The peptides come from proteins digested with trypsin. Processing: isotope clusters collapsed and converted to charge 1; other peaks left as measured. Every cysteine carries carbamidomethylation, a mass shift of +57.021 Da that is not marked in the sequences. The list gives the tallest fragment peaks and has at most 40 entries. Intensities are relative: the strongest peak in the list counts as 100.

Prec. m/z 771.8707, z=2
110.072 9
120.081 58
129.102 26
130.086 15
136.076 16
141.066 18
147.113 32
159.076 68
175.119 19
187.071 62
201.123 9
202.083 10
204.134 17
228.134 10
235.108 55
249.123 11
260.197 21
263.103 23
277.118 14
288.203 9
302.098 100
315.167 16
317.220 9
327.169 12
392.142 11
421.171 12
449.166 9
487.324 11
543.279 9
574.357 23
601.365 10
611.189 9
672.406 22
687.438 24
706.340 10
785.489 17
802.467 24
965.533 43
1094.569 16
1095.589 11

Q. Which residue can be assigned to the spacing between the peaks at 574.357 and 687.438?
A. The spacing comes out at 113.081. That corresponds to leucine or isoleucine (L/I), residue mass 113.084.

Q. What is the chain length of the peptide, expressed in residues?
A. It contains 13 residues.

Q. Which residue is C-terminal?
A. K (lysine).

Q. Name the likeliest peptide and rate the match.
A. N[Deamidated]ADFEYDLSNLLK
Probability: 98%

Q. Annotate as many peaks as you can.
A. 120.081: Imm-F; 129.102: y1-H2O; 130.086: y1-NH3; 136.076: Imm-Y; 147.113: y1; 159.076: a2; 187.071: b2; 201.123: internal LS; 202.083: internal SN; 228.134: internal NL; 235.108: internal DF-CO; 249.123: internal FE-CO; 260.197: y2; 263.103: internal DF; 277.118: internal FE; 302.098: b3; 315.167: internal LSN; 392.142: internal DFE; 421.171: a4; 449.166: b4; 487.324: y4; 574.357: y5; 687.438: y6; 802.467: y7; 965.533: y8; 1094.569: y9

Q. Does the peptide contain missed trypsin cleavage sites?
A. Missed cleavages: none.

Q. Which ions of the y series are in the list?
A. y1, y2, y4, y5, y6, y7, y8 and y9.

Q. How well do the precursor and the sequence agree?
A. The theoretical value, m/z 771.8698, yields a relative error of +1.2 ppm.

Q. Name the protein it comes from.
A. SFRICE_014714 (SFRICE_014714, A0A2H1WMC9, Spodoptera frugiperda), residues 760 to 772; it is shared, with other genes numbering 1.